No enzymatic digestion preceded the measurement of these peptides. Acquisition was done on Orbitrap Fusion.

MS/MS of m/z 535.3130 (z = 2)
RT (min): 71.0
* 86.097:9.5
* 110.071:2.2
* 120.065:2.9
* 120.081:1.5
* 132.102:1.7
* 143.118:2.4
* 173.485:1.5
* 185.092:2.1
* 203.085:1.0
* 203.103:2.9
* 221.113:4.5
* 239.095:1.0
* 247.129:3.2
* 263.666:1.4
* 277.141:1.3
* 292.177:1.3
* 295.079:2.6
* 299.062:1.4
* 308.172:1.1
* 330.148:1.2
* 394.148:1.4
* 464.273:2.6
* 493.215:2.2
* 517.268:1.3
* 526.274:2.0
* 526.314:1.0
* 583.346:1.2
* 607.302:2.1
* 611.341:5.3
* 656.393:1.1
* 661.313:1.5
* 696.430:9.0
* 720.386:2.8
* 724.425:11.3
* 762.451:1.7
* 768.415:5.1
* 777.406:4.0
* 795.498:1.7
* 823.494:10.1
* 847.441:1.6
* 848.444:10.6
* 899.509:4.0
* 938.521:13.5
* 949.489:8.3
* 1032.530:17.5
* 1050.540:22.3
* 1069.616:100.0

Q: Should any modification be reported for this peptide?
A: No modification to report.

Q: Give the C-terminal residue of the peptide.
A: L/I, leucine or isoleucine.

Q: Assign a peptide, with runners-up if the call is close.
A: {"GLHRFIVDL": "99%"}

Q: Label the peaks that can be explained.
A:
1069.616  p+
938.521  b8+
724.425  b6+
823.494  b7+
86.097  immonium L/I
696.430  a6+
611.341  b5+
899.509  y7+
247.129  y2+
464.273  b4+
143.118  a2+
110.071  immonium H
132.102  y1+
795.498  a7+
762.451  y6+
120.081  immonium F
583.346  a5+
308.172  b3+

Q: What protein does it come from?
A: Eukaryotic translation elongation factor 1 epsilon-1 (EEF1E1, O43324), residues 123 to 131.